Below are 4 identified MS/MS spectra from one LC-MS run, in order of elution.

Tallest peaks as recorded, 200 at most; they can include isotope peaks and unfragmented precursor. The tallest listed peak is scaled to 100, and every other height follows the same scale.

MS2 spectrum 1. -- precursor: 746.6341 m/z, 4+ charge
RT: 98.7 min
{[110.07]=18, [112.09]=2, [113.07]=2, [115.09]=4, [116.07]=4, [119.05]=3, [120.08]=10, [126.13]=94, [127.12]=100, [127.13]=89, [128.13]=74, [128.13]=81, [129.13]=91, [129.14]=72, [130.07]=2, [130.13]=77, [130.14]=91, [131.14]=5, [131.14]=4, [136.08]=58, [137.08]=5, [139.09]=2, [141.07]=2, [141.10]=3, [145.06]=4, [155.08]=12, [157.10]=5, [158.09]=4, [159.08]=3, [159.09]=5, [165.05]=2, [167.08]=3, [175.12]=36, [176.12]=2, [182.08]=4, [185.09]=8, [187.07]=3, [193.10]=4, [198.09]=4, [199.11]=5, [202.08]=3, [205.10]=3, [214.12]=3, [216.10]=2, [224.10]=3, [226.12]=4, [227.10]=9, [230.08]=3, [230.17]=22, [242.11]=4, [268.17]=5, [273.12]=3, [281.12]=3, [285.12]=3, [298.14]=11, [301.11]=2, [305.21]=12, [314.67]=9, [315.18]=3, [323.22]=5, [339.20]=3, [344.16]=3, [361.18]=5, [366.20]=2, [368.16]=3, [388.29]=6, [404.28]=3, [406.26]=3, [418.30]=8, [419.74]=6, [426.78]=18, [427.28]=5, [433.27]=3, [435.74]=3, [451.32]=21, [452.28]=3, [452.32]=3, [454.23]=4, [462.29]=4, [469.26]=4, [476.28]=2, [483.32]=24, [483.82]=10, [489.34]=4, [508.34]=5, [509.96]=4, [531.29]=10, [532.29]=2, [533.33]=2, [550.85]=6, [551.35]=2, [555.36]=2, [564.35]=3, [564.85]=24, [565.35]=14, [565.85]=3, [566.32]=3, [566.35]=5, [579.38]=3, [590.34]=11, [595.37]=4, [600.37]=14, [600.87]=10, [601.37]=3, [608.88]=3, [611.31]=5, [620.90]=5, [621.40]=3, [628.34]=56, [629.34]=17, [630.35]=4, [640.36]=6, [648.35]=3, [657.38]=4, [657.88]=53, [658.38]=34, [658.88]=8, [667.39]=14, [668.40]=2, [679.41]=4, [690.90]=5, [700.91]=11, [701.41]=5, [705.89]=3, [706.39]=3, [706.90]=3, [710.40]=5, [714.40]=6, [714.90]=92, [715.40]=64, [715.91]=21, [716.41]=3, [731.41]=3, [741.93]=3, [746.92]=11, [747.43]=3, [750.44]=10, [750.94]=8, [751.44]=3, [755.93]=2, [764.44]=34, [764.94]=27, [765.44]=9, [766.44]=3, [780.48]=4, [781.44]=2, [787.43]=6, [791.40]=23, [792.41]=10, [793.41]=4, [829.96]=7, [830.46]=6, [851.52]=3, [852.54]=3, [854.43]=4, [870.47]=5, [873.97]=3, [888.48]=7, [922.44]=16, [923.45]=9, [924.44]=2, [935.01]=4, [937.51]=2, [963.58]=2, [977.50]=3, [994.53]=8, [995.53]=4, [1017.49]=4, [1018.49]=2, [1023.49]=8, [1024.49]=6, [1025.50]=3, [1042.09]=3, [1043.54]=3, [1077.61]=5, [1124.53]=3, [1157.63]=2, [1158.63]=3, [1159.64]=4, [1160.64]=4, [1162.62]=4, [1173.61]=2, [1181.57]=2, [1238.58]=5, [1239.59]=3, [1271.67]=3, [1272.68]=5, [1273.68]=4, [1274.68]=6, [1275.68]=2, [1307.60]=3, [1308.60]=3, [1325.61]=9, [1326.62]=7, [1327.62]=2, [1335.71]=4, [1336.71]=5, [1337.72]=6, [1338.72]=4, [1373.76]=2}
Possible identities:
- (+304.21)-K(+304.21)DLYAN(+0.98)NVMSGGTTMYPGIADR (confidence 90%)
- (+304.21)-K(+304.21)DLYANN(+0.98)VMSGGTTMYPGIADR (confidence 10%)
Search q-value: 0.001 | Source protein: Actin, alpha skeletal muscle (ACTA1, P68133) | Location: 293-314 | Stretches of unproven order: K1-D2, G18-I19, A20-D21
Fragment assignments for the leading candidate:
* 175.12 = y1
* 361.18 = y3
* 531.29 = y5
* 628.34 = y6
* 314.67 = y6^2+
* 791.40 = y7
* 922.44 = y8
* 1023.49 = y9
* 1124.53 = y10
* 1181.57 = y11
* 1238.58 = y12
* 1325.61 = y13
* 852.54 = b2
* 426.78 = b2^2+
* 483.32 = b3^2+
* 564.85 = b4^2+
* 600.37 = b5^2+
* 657.88 = b6^2+
* 714.90 = b7^2+
* 764.44 = b8^2+
* 829.96 = b9^2+
* 158.09 = y1-NH3
* 273.12 = y2-NH3
* 344.16 = y3-NH3
* 611.31 = y6-NH3
* 1307.60 = y13-H2O
* 705.89 = b7-H2O^2+
* 706.39 = b7-NH3^2+
* 755.93 = b8-NH3^2+
* 141.07 = int(GT-H2O)
* 145.06 = int(SG)
* 155.08 = int(PG)
* 159.08 = int(GT)
* 187.07 = int(AN(+0.98))
* 198.09 = int(GGT-H2O)
* 202.08 = int(SGG)
* 214.12 = int(NV)
* 216.10 = int(GGT)
* 230.08 = int(N(+0.98)N)
* 268.17 = int(PGI)
* 301.11 = int(AN(+0.98)N)
* 339.20 = int(PGIA)
* 454.23 = int(PGIAD)
* 112.09 = imm. R-NH3
* 136.08 = imm. Y
* 305.21 = tag ion
* 126.13 = tag reporter
* 127.12 = tag reporter
* 127.13 = tag reporter
* 128.13 = tag reporter
* 128.13 = tag reporter
* 129.13 = tag reporter
* 129.14 = tag reporter
* 130.13 = tag reporter
* 130.14 = tag reporter
* 131.14 = tag reporter
* 131.14 = tag reporter
* 137.08 = imm. Y M+1
* 176.12 = y1 M+1
* 315.18 = y6^2+ M+1
* 427.28 = b2^2+ M+1
* 483.82 = b3^2+ M+1
* 532.29 = y5 M+1
* 565.35 = b4^2+ M+1
* 565.85 = b4^2+ M+2
* 600.87 = b5^2+ M+1
* 601.37 = b5^2+ M+2
* 629.34 = y6 M+1
* 630.35 = y6 M+2
* 658.38 = b6^2+ M+1
* 658.88 = b6^2+ M+2
* 706.90 = b7-NH3^2+ M+1
* 715.40 = b7^2+ M+1
* 715.91 = b7^2+ M+2
* 716.41 = b7^2+ M+3
* 764.94 = b8^2+ M+1
* 765.44 = b8^2+ M+2
* 792.41 = y7 M+1
* 793.41 = y7 M+2
* 830.46 = b9^2+ M+1
* 923.45 = y8 M+1
* 924.44 = y8 M+2
* 1024.49 = y9 M+1
* 1025.50 = y9 M+2
* 1239.59 = y12 M+1
* 1308.60 = y13-H2O M+1
* 1326.62 = y13 M+1
* 1327.62 = y13 M+2

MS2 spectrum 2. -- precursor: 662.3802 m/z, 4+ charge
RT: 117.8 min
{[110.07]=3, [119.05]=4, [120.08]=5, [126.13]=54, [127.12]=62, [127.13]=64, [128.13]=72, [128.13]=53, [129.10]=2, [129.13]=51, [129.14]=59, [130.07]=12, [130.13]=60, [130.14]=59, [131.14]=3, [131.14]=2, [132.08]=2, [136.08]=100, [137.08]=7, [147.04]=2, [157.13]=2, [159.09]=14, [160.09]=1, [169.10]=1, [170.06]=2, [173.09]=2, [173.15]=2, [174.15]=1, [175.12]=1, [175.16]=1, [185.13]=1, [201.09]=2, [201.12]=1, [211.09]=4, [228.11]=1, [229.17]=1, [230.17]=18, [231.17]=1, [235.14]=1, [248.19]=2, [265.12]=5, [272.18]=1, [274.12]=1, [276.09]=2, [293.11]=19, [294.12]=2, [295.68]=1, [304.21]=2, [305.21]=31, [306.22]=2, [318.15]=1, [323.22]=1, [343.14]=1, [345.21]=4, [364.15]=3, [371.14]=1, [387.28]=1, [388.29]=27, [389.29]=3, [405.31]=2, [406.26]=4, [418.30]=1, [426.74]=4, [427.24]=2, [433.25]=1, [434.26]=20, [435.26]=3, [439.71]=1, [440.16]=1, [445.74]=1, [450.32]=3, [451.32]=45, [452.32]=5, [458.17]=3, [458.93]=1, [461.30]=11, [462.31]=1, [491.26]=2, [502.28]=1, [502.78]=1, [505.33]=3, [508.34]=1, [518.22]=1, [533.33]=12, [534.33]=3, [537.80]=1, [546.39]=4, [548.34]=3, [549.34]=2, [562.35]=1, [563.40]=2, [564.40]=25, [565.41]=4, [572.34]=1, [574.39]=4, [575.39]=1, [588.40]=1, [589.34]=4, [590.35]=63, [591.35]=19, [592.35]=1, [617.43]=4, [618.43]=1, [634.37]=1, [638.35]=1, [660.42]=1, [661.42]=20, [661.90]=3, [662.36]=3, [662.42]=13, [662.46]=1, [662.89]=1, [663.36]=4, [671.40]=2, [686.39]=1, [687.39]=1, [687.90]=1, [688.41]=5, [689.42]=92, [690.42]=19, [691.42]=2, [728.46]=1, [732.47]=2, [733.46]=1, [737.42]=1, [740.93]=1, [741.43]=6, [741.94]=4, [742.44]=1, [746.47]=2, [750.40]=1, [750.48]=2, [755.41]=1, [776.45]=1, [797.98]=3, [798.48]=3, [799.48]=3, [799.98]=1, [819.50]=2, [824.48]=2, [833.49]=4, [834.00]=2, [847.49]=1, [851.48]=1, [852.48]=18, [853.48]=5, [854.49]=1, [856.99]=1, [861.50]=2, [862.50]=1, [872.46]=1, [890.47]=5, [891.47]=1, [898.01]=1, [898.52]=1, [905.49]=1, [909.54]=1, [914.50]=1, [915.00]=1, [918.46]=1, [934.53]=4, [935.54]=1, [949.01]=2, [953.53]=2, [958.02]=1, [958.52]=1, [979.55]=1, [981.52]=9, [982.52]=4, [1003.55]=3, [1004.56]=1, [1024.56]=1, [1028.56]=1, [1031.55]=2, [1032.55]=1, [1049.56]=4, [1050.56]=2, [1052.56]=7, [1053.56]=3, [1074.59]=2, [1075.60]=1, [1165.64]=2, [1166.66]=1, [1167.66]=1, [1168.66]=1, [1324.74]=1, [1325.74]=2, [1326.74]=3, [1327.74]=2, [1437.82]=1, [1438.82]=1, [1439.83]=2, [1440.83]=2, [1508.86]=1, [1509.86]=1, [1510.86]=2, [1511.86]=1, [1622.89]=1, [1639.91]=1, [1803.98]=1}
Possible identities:
- (+304.21)-EVGVYEALK(+304.21)DDS(-18.01)WLK(+304.21) (confidence 85%)
Source protein: Malate dehydrogenase, cytoplasmic (MDH1, P40925) | Location: 206-220 | Stretches of unproven order: none
Fragment assignments:
* 451.32 = y1
* 564.40 = y2
* 750.48 = y3
* 819.50 = y4
* 934.53 = y5
* 1049.56 = y6
* 741.43 = y7^2+
* 797.98 = y8^2+
* 833.49 = y9^2+
* 898.01 = y10^2+
* 979.55 = y11^2+
* 686.39 = y12^3+
* 434.26 = b1
* 533.33 = b2
* 590.35 = b3
* 689.42 = b4
* 852.48 = b5
* 981.52 = b6
* 1052.56 = b7
* 1165.64 = b8
* 799.48 = b9^2+
* 856.99 = b10^2+
* 914.50 = b11^2+
* 949.01 = b12^2+
* 546.39 = y2-H2O
* 1031.55 = y6-H2O
* 824.48 = y9-H2O^2+
* 572.34 = b3-H2O
* 671.40 = b4-H2O
* 905.49 = b11-H2O^2+
* 406.26 = a1
* 505.33 = a2
* 562.35 = a3
* 661.42 = a4
* 953.53 = a6
* 1024.56 = a7
* 157.13 = int(AL-CO)
* 173.09 = int(EA-CO)
* 185.13 = int(AL)
* 201.09 = int(EA)
* 265.12 = int(YE-CO)
* 293.11 = int(YE)
* 364.15 = int(YEA)
* 371.14 = int(DS(-18.01)W)
* 548.34 = int(K(+304.21)D)
* 617.43 = int(ALK(+304.21))
* 663.36 = int(K(+304.21)DD)
* 746.47 = int(EALK(+304.21))
* 776.45 = int(LK(+304.21)DD)
* 136.08 = imm. Y
* 159.09 = imm. W
* 305.21 = tag ion
* 126.13 = tag reporter
* 127.12 = tag reporter
* 127.13 = tag reporter
* 128.13 = tag reporter
* 128.13 = tag reporter
* 129.13 = tag reporter
* 129.14 = tag reporter
* 130.13 = tag reporter
* 130.14 = tag reporter
* 131.14 = tag reporter
* 131.14 = tag reporter
* 137.08 = imm. Y M+1
* 160.09 = imm. W M+1
* 294.12 = int(YE) M+1
* 306.22 = tag ion M+1
* 435.26 = b1 M+1
* 452.32 = y1 M+1
* 534.33 = b2 M+1
* 549.34 = int(K(+304.21)D) M+1
* 565.41 = y2 M+1
* 591.35 = b3 M+1
* 592.35 = b3 M+2
* 618.43 = int(ALK(+304.21)) M+1
* 662.42 = a4 M+1
* 690.42 = b4 M+1
* 691.42 = b4 M+2
* 741.94 = y7^2+ M+1
* 742.44 = y7^2+ M+2
* 798.48 = y8^2+ M+1
* 799.98 = b9^2+ M+1
* 834.00 = y9^2+ M+1
* 853.48 = b5 M+1
* 854.49 = b5 M+2
* 898.52 = y10^2+ M+1
* 915.00 = b11^2+ M+1
* 935.54 = y5 M+1
* 982.52 = b6 M+1
* 1032.55 = y6-H2O M+1
* 1050.56 = y6 M+1
* 1053.56 = b7 M+1
* 1166.66 = b8 M+1
* 1167.66 = b8 M+2
* 1168.66 = b8 M+3

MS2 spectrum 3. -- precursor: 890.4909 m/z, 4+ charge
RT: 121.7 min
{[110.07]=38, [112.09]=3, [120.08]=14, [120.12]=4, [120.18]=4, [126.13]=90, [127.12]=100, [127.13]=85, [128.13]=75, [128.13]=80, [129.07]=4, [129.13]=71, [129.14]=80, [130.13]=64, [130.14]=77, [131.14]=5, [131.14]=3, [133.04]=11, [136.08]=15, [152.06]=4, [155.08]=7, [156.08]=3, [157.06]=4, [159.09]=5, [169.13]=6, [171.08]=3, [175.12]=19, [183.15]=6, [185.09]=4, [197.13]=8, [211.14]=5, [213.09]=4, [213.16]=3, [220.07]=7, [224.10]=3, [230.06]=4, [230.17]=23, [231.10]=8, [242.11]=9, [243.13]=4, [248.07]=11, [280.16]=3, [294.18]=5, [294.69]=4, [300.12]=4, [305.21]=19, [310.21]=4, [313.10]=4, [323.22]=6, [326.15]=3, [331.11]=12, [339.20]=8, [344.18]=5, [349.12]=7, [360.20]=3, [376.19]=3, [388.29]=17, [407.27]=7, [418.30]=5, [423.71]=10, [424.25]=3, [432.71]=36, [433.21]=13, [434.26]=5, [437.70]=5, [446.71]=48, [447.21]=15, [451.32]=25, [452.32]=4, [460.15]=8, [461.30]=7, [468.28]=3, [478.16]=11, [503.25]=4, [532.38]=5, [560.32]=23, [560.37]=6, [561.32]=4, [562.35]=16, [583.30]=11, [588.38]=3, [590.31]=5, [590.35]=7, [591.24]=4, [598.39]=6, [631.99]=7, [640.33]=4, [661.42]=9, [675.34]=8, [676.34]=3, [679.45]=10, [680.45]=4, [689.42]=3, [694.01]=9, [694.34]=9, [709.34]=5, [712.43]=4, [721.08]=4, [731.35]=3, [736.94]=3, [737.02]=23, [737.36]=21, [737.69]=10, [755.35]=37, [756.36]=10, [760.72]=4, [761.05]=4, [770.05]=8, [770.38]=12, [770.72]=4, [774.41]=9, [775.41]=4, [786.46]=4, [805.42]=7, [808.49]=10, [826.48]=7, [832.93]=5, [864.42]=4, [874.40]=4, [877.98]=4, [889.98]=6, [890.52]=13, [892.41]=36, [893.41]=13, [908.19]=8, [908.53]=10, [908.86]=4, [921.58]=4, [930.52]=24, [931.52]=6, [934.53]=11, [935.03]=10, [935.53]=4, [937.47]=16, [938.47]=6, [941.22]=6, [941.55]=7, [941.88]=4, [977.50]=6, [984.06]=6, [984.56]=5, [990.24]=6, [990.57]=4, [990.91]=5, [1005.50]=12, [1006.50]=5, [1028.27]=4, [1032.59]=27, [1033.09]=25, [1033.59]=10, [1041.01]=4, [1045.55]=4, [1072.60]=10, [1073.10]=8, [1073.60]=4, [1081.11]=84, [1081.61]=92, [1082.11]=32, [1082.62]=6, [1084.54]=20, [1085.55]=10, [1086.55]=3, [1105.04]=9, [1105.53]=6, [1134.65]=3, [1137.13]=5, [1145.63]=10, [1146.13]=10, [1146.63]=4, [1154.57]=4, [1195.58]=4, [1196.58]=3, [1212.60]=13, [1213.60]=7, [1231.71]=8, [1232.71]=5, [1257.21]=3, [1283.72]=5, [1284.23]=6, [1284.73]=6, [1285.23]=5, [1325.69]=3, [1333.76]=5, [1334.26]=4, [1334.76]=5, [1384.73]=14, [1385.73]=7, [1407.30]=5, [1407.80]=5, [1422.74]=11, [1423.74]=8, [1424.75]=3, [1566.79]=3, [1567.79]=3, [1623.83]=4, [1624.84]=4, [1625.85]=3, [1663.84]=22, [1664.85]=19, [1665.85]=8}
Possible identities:
- C(+57.02)STELFVK(+304.21)EPPVLITRPLEDQLVMVGQR (confidence 99%)
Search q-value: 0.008 | Source protein: Myosin-binding protein C, cardiac-type (MYBPC3, Q14896) | Location: 443-470 | Stretches of unproven order: C1-S2, I14-R16, P17-E19, Q21-V23, M24-V25, G26-Q27
Fragment assignments:
* 175.12 = y1
* 360.20 = y3
* 590.31 = y5
* 930.52 = y8
* 1045.55 = y9
* 1384.73 = y12
* 877.98 = y15^2+
* 934.53 = y16^2+
* 984.06 = y17^2+
* 1032.59 = y18^2+
* 1081.11 = y19^2+
* 721.08 = y19^3+
* 1145.63 = y20^2+
* 908.19 = y21^3+
* 941.22 = y22^3+
* 990.24 = y23^3+
* 248.07 = b2
* 349.12 = b3
* 478.16 = b4
* 591.24 = b5
* 1624.84 = y14-NH3
* 1072.60 = y19-NH3^2+
* 1137.13 = y20-NH3^2+
* 230.06 = b2-H2O
* 331.11 = b3-H2O
* 460.15 = b4-H2O
* 220.07 = a2
* 294.18 = int(PPV)
* 310.21 = int(PVL)
* 344.18 = int(TEL)
* 407.27 = int(PPVL)
* 661.42 = int(VK(+304.21)E)
* 679.45 = int(FVK(+304.21))
* 680.45 = int(PVLITR)
* 808.49 = int(FVK(+304.21)E)
* 112.09 = imm. R-NH3
* 120.08 = imm. F
* 133.04 = imm. C(cam)
* 305.21 = tag ion
* 126.13 = tag reporter
* 127.12 = tag reporter
* 127.13 = tag reporter
* 128.13 = tag reporter
* 128.13 = tag reporter
* 129.13 = tag reporter
* 129.14 = tag reporter
* 130.13 = tag reporter
* 130.14 = tag reporter
* 131.14 = tag reporter
* 131.14 = tag reporter
* 908.53 = y21^3+ M+1
* 908.86 = y21^3+ M+2
* 931.52 = y8 M+1
* 935.03 = y16^2+ M+1
* 935.53 = y16^2+ M+2
* 941.55 = y22^3+ M+1
* 941.88 = y22^3+ M+2
* 984.56 = y17^2+ M+1
* 990.57 = y23^3+ M+1
* 990.91 = y23^3+ M+2
* 1033.09 = y18^2+ M+1
* 1033.59 = y18^2+ M+2
* 1073.10 = y19-NH3^2+ M+1
* 1073.60 = y19-NH3^2+ M+2
* 1081.61 = y19^2+ M+1
* 1082.11 = y19^2+ M+2
* 1082.62 = y19^2+ M+3
* 1146.13 = y20^2+ M+1
* 1146.63 = y20^2+ M+2
* 1385.73 = y12 M+1
* 1625.85 = y14-NH3 M+1

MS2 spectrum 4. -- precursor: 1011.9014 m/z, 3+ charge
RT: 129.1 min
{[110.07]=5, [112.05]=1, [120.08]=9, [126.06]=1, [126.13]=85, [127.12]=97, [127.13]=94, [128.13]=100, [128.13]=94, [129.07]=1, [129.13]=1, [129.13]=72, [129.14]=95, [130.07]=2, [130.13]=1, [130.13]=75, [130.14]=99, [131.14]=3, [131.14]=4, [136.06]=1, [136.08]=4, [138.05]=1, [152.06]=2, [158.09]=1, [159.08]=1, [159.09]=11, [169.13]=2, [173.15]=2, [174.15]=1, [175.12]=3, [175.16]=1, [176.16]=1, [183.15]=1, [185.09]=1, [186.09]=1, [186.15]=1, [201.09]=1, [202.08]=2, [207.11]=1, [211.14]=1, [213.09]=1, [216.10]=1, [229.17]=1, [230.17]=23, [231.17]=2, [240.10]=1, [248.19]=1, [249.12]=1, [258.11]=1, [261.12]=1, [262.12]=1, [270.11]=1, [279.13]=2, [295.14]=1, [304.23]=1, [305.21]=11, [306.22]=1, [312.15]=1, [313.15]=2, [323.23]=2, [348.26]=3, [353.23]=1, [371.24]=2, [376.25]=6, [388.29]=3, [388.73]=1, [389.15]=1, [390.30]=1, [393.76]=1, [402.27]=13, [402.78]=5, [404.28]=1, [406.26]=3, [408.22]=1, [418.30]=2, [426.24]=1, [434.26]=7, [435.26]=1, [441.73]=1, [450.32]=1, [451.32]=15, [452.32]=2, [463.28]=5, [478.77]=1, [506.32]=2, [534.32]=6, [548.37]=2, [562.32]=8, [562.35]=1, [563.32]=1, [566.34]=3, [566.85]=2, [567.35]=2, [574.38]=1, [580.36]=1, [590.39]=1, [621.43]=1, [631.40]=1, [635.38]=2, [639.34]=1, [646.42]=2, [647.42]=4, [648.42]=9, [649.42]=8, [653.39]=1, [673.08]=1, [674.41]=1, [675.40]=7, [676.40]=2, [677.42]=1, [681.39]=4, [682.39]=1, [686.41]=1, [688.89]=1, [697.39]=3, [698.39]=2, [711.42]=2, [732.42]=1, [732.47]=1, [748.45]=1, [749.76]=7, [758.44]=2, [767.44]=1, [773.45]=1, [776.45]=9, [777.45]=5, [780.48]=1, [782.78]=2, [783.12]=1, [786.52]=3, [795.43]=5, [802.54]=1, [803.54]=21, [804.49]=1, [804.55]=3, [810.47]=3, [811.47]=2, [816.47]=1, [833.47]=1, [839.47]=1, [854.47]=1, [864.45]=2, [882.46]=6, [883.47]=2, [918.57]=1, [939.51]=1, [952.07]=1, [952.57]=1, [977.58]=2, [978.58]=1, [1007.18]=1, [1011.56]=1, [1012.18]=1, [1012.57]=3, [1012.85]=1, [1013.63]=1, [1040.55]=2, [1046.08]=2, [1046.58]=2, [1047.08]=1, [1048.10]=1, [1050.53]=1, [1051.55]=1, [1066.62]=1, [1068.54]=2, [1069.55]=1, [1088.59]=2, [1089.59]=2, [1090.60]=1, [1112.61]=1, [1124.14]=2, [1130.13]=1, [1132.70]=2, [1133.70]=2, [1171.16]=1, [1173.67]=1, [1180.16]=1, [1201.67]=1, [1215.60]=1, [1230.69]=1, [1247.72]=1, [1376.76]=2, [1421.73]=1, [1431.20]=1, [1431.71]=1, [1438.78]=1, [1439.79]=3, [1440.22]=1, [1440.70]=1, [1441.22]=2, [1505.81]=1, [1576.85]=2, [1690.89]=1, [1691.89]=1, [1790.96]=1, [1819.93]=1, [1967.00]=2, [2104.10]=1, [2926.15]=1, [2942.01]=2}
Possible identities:
- (+304.21)-EQLTPSQIMSLEK(+304.21)EIMDK(+304.21) picked at isotope +1 (confidence 99%)
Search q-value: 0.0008 | Source protein: Transcription factor A, mitochondrial (TFAM, Q00059) | Location: 119-136 | Stretches of unproven order: P5-Q7, M9-E12
Fragment assignments:
* 451.32 = y1
* 566.34 = y2
* 697.39 = y3
* 810.47 = y4
* 939.51 = y5
* 686.41 = y6^2+
* 434.26 = b1
* 562.32 = b2
* 675.40 = b3
* 776.45 = b4
* 1088.59 = b7
* 1201.67 = b8
* 758.44 = b4-H2O
* 406.26 = a1
* 534.32 = a2
* 748.45 = a4
* 1011.56 = parent^3+
* 295.14 = int(PSQ-H2O)
* 313.15 = int(PSQ)
* 426.24 = int(PSQI)
* 305.21 = tag ion
* 126.13 = tag reporter
* 127.12 = tag reporter
* 127.13 = tag reporter
* 128.13 = tag reporter
* 128.13 = tag reporter
* 129.13 = tag reporter
* 129.13 = tag reporter
* 129.14 = tag reporter
* 130.13 = tag reporter
* 130.13 = tag reporter
* 130.14 = tag reporter
* 131.14 = tag reporter
* 131.14 = tag reporter
* 306.22 = tag ion M+1
* 435.26 = b1 M+1
* 452.32 = y1 M+1
* 563.32 = b2 M+1
* 567.35 = y2 M+1
* 676.40 = b3 M+1
* 698.39 = y3 M+1
* 777.45 = b4 M+1
* 811.47 = y4 M+1
* 1089.59 = b7 M+1

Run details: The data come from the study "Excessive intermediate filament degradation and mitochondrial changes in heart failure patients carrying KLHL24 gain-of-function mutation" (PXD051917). Species sampled: Homo sapiens. The study asks how a gain-of-function mutation in the ubiquitin ligase adaptor KLHL24 causes heart failure. It compares patient-derived induced pluripotent stem cell cardiomyocytes carrying the mutation with gene-repaired isogenic controls by TMT proteomics, and patient left ventricle tissue with control tissue by label-free proteomics. Digestion enzyme: trypsin. Note that the data were acquired on Orbitrap Exploris 480 with HCD fragmentation.